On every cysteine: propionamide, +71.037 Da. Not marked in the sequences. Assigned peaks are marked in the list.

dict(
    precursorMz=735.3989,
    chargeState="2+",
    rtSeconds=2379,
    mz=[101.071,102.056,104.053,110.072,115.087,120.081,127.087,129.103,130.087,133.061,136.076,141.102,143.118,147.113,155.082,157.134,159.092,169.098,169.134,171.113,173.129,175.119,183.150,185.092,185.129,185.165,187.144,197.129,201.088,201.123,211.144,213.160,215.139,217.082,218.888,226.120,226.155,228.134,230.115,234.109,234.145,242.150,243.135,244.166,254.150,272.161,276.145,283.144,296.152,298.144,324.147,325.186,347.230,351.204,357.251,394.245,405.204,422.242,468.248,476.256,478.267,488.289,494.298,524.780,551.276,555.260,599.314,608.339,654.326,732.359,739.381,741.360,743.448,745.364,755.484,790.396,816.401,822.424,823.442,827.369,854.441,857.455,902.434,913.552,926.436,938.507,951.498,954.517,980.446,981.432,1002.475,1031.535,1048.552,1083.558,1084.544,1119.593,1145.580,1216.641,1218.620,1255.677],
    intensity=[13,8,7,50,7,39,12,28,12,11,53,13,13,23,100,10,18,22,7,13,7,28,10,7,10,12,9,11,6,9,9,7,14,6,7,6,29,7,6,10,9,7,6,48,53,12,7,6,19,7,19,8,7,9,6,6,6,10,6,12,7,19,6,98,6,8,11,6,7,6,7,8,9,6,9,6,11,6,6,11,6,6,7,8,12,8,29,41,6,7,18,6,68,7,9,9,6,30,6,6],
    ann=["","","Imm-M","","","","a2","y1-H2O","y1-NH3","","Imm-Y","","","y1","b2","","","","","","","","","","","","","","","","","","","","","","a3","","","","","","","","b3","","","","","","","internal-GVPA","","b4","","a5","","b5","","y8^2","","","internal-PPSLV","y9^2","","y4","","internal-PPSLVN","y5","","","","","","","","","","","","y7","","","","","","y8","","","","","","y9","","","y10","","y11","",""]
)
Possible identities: {"PGVPAPPSLVNMYK": "very high, 99%"}
Molecular formula: C68H108N16O18S
Monoisotopic mass: 1468.7748 Da
Precursor mass error: +5.7 ppm
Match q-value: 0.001
Observed mass: 1468.783 Da
Cleavage: one end was not made by the enzyme
Order taken from the database: P1-G2, S8-L9, N11-Y13

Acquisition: For digestion, trypsin was used. The instrument used was Q Exactive.